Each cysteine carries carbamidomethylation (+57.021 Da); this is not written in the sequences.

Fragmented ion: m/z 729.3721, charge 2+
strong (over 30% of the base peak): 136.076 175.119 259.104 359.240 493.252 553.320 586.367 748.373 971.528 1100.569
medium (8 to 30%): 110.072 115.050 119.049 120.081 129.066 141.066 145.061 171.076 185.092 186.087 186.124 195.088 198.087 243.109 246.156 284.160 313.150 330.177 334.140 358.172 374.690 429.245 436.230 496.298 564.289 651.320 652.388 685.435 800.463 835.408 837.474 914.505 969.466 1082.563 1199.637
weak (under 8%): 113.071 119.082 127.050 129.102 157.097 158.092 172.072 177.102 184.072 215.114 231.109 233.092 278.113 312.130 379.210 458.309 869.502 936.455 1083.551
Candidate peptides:
1. SGNVEGNDVGAVLAR	very high
PTMs: none
Formula: C59H100N20O23
Calculated monoisotopic mass: 1456.7270 Da
Mass error: +1.8 ppm
Bond coverage: 12 of 14
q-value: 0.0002
Protein match: MICOS complex subunit MIC60 (A0A0F7SIR0)
Residues: 863-877
Observed mass: 1456.730 Da
Order not fixed by the main ion series: S1-G2, G10-A11
Interpreted peaks:
y1: 175.12
y2: 246.16
y3: 359.24
y4: 458.31
y6: 586.37
y7: 685.44
y8: 800.46
y9: 914.51
y10: 971.53
y11: 1100.57
y12: 1199.64
b2: 145.06
b3: 259.10
b4: 358.17
y1-NH3: 158.09
y11-H2O: 1082.56
y11-NH3: 1083.55
b2-H2O: 127.05
a3: 231.11
a4: 330.18

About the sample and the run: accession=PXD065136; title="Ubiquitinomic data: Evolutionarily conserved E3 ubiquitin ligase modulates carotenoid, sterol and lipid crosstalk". The sample analysed here came from Phaffia rhodozyma. The sample: strain: CBS 6938; material: cells; time: 12 h culture; extract: K-ε-GG ubiquitin remnant peptide enrichment. Peptides were produced with trypsin as the protease. Mass spectrometer: Q Exactive HF-X. Fragmentation method: HCD.